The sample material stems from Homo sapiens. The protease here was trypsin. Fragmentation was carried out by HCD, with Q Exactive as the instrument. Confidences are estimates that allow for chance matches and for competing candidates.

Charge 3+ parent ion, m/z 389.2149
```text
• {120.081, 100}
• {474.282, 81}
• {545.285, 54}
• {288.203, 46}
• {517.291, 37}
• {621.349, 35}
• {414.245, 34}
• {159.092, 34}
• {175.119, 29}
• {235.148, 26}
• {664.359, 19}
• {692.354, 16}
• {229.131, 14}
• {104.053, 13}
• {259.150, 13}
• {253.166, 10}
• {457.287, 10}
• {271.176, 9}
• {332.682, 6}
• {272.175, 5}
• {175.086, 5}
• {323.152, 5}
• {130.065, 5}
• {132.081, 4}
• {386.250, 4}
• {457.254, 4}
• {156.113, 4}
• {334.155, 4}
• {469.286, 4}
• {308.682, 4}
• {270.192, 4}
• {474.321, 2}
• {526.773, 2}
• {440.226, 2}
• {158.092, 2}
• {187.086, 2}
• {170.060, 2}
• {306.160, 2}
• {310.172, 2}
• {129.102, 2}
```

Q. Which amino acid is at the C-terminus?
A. R, arginine.

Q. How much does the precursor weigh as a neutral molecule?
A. It is 1164.623 Da, since (m/z − 1.00728) × 3 gives that value.

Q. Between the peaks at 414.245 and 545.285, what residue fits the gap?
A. The residue mass of methionine (M) is 131.040, which matches the gap of 131.040.

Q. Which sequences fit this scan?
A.
#1 IRSGMFWLR 99%

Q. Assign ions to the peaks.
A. {"y1": 175.119, "y2": 288.203, "y3": 474.282, "y4": 621.349, "y8 2+": 526.773, "b2": 270.192, "b4": 414.245, "b5": 545.285, "b6": 692.354, "y1-NH3": 158.092, "y2-NH3": 271.176, "y3-NH3": 457.254, "y3-NH3 2+": 229.131, "b2-NH3": 253.166, "a4": 386.250, "a5": 517.291, "a6": 664.359, "internal FW-CO": 306.160, "internal FW": 334.155, "Imm-M": 104.053, "Imm-F": 120.081, "Imm-W": 159.092}

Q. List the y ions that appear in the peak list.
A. y1, y2, y3, y4 and y8.

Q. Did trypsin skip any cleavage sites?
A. Missed after R2; count 1.

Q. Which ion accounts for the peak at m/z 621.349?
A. The signal at m/z 621.349 is annotated y4: the last 4 residues (FWLR), charge 1+.

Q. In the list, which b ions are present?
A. b2, b4, b5 and b6.